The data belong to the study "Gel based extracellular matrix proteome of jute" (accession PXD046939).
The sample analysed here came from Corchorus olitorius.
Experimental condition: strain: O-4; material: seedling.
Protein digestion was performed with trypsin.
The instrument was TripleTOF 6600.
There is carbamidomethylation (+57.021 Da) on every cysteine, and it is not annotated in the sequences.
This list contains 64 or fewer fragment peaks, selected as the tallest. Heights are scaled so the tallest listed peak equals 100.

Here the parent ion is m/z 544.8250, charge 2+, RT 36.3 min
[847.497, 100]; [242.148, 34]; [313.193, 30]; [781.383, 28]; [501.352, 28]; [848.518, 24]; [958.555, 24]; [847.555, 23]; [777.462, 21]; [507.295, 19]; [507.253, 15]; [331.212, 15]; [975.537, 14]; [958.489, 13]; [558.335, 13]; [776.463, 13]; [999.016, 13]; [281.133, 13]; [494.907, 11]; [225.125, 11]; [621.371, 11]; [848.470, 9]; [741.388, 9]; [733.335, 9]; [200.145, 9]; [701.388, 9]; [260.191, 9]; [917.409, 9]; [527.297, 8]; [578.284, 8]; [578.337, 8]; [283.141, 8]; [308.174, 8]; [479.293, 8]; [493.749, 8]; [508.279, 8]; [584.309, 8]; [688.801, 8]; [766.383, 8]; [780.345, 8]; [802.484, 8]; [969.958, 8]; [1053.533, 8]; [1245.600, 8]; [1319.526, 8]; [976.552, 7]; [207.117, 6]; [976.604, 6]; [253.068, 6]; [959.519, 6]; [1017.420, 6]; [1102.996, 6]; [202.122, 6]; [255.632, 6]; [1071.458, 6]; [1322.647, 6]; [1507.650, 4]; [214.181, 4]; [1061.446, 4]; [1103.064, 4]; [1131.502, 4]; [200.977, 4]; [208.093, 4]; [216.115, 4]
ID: IQAFQGIAIK
Match confidence: near certain
PTMs: none
Calculated mass: 1087.6390 Da
Bonds covered: 5 of 9
Protein's organism: Corchorus olitorius
Neutral mass: 1087.635 Da
Annotation: b2-NH3 225.125; b2 242.148; y2 260.191; b3 313.193; y5 501.352; b7-NH3 741.388; y7 776.463; y8 847.497; y9-NH3 958.555; y9 975.537; y9 M+1 976.552